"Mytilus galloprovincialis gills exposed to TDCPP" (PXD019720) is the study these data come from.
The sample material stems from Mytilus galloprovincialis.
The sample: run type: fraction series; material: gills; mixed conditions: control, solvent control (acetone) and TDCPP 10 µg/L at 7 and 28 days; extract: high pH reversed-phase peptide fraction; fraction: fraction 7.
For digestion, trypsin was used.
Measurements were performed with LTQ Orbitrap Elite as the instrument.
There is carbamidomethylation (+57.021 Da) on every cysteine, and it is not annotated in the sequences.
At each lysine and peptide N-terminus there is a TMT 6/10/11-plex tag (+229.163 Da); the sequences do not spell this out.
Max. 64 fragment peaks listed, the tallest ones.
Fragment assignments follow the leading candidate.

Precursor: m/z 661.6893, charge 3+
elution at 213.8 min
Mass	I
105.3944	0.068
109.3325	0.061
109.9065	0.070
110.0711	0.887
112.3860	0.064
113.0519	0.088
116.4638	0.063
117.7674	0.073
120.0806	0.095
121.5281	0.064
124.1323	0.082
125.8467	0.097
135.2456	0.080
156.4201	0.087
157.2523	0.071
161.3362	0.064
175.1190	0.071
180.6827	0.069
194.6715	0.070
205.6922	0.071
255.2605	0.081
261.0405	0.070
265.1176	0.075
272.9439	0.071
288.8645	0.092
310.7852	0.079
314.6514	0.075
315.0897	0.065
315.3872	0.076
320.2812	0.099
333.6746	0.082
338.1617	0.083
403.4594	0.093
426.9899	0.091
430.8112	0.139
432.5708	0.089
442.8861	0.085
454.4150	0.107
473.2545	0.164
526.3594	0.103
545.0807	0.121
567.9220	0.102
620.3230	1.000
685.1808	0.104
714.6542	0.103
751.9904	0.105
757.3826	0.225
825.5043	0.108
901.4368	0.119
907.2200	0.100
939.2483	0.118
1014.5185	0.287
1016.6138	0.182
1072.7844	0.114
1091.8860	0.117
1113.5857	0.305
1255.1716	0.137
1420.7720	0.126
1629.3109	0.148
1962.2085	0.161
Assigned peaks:
mz,ion
175.1190,y1
901.4368,y7
1014.5185,y8
1113.5857,y9
473.2545,b3
620.3230,b4
757.3826,b5
110.0711,immonium H
120.0806,immonium F
Best match: GDAFHLVLEYIYTGR
Reliability: 99%
Could also be: -
Modifications: only the fixed ones
Formula: C90[13C]4H140N21[15N]O25
Theoretical neutral mass: 1982.0465 Da
Precursor error: -0.2 ppm
Matched intensity: 40%
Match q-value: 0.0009
Protein: BTB domain-containing protein (MGAL_10B057988, A0A8B6GV78)
Position in protein: 114-128
Taxon: Mytilus galloprovincialis
Residues whose order the peaks leave open: G1-A3, E9-G14